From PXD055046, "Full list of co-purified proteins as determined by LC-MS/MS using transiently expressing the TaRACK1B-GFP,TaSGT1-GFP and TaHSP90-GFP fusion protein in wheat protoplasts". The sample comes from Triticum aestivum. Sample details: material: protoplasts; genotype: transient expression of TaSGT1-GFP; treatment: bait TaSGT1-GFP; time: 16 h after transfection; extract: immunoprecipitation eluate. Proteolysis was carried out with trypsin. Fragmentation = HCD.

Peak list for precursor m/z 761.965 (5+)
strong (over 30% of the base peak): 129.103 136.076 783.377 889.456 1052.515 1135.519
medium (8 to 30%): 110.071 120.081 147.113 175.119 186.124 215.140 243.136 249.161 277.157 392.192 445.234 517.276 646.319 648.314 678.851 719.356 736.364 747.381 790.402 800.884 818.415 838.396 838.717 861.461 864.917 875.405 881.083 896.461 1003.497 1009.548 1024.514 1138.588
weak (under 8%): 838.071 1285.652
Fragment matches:
  136.076 imm Y
  889.456 b(8)
  783.377 y(6)
  1135.519 y(20)^2
  1052.515 b(9)
  120.081 imm F
  818.415 b(7)
  646.319 y(5)
  896.461 y(7)
  249.161 internal-YL-CO
  1138.588 y(9)
  864.917 y(15)^2
  736.364 y(12)^2
  881.083 y(24)^3
  186.124 internal-GK
  747.381 b(6)
  392.192 y(6)^2
  648.314 b(5)
  110.071 imm H
  175.119 y(1)
  1009.548 y(8)
  861.461 a(8)
  243.136 internal-LE
  517.276 y(4)
  678.851 y(11)^2
  277.157 internal-YL
  800.884 y(13)^2
  215.140 internal-LE-CO
  445.234 b(8)^2
  1285.652 y(10)
Call: YNRDVVAAYLEGGKPADEEGAEDAFELLHEVNER (very strong, 99%)
Chemical formula: C165H249N45O59; Monoisotopic mass: 3804.7867 Da; Explained intensity: 80%; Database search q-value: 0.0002; Observed mass: 3804.789 Da